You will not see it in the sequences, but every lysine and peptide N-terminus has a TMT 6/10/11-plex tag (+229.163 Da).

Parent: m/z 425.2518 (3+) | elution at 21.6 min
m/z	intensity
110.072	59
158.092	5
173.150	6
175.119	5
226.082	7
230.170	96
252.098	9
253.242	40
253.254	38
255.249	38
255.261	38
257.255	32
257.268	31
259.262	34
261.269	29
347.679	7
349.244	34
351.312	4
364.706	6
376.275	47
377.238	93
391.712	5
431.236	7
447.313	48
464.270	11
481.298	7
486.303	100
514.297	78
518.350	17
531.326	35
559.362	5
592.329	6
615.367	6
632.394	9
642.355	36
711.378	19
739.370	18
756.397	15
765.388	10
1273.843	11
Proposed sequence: FHQNAAK
Conf.: 99%
Other possibilities: none
Formula: C52[13C]8H94N14[15N]2O14; Calculated mass: 1272.7344 Da; Precursor mass error: -0.7 ppm; Backbone bonds with an ion: 6 of 6; Protein's organism: Pisum sativum; Residues the ladder does not order: none
Fragment matches:
110.072 → immonium H
230.170 → intact tag
349.244 → a1
376.275 → y1
377.238 → b1
447.313 → y2
486.303 → a2
514.297 → b2
518.350 → y3
615.367 → y4-NH3
632.394 → y4
642.355 → b3
739.370 → b4-NH3
756.397 → b4

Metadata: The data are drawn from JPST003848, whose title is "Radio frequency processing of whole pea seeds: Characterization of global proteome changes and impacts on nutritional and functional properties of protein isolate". Species sampled: Lathyrus oleraceus subsp. oleraceus. The sample: material: seed protein isolate. Proteins were subjected to digestion with trypsin. These spectra were measured on Q Exactive.